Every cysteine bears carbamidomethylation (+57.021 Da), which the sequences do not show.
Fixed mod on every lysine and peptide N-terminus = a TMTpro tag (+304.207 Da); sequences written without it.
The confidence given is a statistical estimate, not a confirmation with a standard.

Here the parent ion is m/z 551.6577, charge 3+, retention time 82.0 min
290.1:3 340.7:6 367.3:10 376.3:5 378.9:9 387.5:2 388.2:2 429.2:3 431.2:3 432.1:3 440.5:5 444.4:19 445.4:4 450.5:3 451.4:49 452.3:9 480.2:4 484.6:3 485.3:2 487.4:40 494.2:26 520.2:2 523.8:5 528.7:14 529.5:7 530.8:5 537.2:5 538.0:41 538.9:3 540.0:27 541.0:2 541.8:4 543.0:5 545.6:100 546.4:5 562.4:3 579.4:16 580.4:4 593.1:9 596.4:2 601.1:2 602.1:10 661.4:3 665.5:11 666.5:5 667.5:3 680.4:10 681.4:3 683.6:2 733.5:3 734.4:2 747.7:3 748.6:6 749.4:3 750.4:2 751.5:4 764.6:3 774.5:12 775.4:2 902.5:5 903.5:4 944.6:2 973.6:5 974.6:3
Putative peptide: DGPSIQATQK (high)
Elemental formula: C59[13C]14H123N15[15N]4O23
Calculated monoisotopic mass: 1651.9390 Da
Bonds covered: 6 of 9
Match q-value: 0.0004
From protein: Transcription termination factor 2 (TTF2, Q9UNY4)
Organism: Homo sapiens
Precursor neutral mass: 1651.951 Da
Peak annotations:
- 378.9: b5-H2O(2+)
- 451.4: y1
- 452.3: y1 M+1
- 487.4: b7(2+)
- 528.7: b8-H2O(2+)
- 538.0: b8(2+)
- 545.6: parent-H2O(3+)
- 562.4: y2-NH3
- 579.4: y2
- 580.4: y2 M+1
- 602.1: b9(2+)
- 661.4: b4
- 680.4: y3
- 681.4: y3 M+1
- 733.5: y4-H2O
- 751.5: y4
- 774.5: b5
- 775.4: b5 M+1
- 902.5: b6
- 973.6: b7

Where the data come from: Species: Homo sapiens. Sample details: strain: HEK293A; material: cells; extract: streptavidin pulldown of biotinylated proteins; multiplexed conditions: Galphaq(Q209L)-TurboID, Galphaq(wild type)-TurboID, TurboID-CaaX control. Enzyme used for proteolysis: trypsin. The spectra come from Orbitrap Fusion, and fragmentation was by CID. Fragment masses are of low resolution, good to about 0.5 m/z.